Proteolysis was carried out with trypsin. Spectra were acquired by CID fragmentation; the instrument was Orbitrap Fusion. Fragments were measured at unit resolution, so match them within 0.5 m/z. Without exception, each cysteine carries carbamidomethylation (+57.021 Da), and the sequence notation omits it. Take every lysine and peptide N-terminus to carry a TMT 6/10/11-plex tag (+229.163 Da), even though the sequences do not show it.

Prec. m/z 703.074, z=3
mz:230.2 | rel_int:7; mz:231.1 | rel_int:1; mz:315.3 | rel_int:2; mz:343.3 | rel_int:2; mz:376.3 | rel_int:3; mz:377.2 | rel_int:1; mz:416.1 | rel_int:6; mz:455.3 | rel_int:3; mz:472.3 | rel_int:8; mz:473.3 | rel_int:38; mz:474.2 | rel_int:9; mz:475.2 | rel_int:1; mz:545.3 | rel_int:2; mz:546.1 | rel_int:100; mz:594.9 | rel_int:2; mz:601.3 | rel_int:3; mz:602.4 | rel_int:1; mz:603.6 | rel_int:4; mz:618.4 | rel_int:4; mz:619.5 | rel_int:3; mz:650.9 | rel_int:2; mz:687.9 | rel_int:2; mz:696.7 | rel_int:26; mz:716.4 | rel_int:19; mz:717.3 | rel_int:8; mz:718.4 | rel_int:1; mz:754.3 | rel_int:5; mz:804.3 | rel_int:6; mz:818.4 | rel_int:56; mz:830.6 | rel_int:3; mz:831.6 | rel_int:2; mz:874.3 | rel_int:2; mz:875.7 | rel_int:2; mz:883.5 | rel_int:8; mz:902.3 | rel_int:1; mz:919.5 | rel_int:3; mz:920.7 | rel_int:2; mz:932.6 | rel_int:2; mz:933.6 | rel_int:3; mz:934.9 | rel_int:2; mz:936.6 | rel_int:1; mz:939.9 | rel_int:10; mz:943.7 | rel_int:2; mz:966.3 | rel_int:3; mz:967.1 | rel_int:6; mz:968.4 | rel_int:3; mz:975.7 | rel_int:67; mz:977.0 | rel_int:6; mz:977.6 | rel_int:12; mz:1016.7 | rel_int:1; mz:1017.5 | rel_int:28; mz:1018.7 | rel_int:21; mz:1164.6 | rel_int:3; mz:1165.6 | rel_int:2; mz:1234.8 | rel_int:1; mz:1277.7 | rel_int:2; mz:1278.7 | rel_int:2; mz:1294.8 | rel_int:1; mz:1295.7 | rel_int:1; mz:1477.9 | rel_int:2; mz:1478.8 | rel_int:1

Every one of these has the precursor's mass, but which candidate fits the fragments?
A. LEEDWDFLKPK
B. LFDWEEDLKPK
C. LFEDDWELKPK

A: LEEDWDFLKPK. Matched b and y ion counts: 19 for A, 12 for B and 13 for C.

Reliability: 99%
What each peak is:
a1	315.3
b1	343.3
y1	376.3
y1 isotope	377.2
y2-H2O	455.3
b2	472.3
y2	473.3
y2 isotope	474.2
y5^2+ or y9^3+	546.1
b3	601.3
b3 isotope	602.4
y6^2+	603.6
y7^2+	696.7
b4	716.4
b4 isotope	717.3
y9^2+ or b9^2+	818.4
y3	830.6
y3 isotope	831.6
y10^2+	883.5
y4	943.7
b6	1017.5
b6 isotope	1018.7
b7	1164.6
b7 isotope	1165.6
b8	1277.7
b8 isotope	1278.7